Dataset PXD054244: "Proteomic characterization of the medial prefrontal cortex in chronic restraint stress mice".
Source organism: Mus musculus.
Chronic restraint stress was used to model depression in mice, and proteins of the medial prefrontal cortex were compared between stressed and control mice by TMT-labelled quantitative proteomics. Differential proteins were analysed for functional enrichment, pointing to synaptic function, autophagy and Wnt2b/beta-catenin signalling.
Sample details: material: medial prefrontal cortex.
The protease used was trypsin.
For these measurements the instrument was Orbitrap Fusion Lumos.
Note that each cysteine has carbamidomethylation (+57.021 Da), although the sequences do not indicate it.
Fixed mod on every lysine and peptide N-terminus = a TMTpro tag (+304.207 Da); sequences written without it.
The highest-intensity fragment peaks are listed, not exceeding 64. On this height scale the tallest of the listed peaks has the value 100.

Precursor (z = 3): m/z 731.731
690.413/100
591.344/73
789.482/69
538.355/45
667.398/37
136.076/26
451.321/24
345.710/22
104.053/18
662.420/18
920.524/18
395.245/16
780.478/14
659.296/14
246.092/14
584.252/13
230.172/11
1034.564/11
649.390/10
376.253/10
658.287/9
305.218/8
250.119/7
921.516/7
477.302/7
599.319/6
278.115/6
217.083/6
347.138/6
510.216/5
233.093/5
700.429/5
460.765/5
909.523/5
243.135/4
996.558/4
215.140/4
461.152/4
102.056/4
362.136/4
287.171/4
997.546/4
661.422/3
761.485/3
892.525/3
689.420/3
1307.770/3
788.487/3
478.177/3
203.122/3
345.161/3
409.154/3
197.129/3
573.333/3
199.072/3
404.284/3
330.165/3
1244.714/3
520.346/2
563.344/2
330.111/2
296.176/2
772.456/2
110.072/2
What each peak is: y1 = 451.321, y2 = 538.355, y3 = 667.398, y4 = 780.478, y5 = 909.523, y6 = 996.558, b1 = 376.253, b2 = 477.302, b3 = 591.344, b4 = 690.413, b5 = 789.482, b6 = 920.524, b7 = 1034.564, y2-H2O = 520.346, y3-H2O = 649.390, b3-H2O = 573.333, b5-NH3 = 772.456, a3 = 563.344, a4 = 662.420, a5 = 761.485, a6 = 892.525, int. SE-H2O = 199.072, int. EI-CO = 215.140, int. SE = 217.083, int. EI = 243.135, int. MN = 246.092, int. NY-CO = 250.119, int. NY = 278.115, int. SEI = 330.165, int. VMN = 345.161, int. MNY = 409.154, immonium E = 102.056, immonium M = 104.053, immonium Y = 136.076, cleaved tag = 305.218
Putative IDs:
#1 ATNVVMNYSEIESK - 0.99
Modified residues: only the fixed ones | Chemical formula: C83[13C]14H159N19[15N]4O31S | Bond coverage: 13 of 13 | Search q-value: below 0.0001 | Protein: Clathrin interactor 1 (Clint1, Q5SUH6) | Neutral mass: 2192.171 Da | Order not shown by the fragments: none